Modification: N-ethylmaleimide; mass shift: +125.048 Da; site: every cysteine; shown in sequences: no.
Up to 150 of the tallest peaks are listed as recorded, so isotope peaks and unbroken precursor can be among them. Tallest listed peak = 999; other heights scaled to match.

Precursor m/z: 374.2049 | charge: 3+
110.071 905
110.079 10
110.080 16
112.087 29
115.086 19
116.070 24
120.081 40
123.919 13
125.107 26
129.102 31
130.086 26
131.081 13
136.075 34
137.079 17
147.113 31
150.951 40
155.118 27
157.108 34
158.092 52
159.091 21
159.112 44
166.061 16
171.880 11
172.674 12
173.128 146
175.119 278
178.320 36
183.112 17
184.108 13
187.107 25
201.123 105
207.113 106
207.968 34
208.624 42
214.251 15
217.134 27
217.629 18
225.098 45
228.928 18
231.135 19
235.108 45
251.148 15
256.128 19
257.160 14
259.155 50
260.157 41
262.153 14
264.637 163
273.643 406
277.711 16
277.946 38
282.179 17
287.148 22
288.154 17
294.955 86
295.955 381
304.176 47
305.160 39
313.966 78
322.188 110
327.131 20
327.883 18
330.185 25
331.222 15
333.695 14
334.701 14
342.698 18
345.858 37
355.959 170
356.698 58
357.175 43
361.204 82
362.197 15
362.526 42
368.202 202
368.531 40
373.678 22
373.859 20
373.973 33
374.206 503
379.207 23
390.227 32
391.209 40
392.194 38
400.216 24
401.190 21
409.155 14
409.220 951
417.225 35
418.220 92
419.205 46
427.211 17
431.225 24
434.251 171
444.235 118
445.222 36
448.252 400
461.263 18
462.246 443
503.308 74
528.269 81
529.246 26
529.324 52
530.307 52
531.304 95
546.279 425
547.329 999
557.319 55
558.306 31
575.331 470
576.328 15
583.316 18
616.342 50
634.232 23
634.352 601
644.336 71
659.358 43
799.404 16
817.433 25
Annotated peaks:
409.22,y3
110.07,immonium H
374.21,p³⁺
575.33,b5
462.25,b4
546.28,y4
273.64,y4²⁺
175.12,y1
368.20,p-H2O³⁺
434.25,a4
264.64,y4-H2O²⁺
444.24,b4-H2O
322.19,y2
207.11,SF-CO internal
528.27,y4-H2O
356.70,b6²⁺
557.32,b5-H2O
158.09,y1-NH3
304.18,b2
225.10,HS internal
235.11,SF internal
659.36,y5
368.53,p-NH3³⁺
120.08,immonium F
391.21,y3-H2O
305.16,y2-NH3
392.19,y3-NH3
445.22,b4-NH3
157.11,y1-H2O
558.31,b5-NH3
112.09,immonium R-NH3
330.19,y5²⁺
817.43,y7
400.22,b7²⁺
287.15,b2-NH3
251.15,LH internal
Match: RFGTLHSFR, 99%
PTMs: none
Molecular formula: C51H77N17O12
Calculated monoisotopic mass: 1119.5938 Da
Precursor error: -0.8 ppm
Bond coverage: 6 of 8
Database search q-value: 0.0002
Residues the ladder does not order: R1-F2, G3-T4

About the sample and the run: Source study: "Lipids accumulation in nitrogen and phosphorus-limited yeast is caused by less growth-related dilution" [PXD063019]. The study's record names Yarrowia lipolytica and Rhodotorula toruloides. Sample details: strain: IFO0880; material: cells; method: label-free data-dependent acquisition, Orbitrap Fusion Lumos. Digest: trypsin. MS2 fragmentation method: HCD.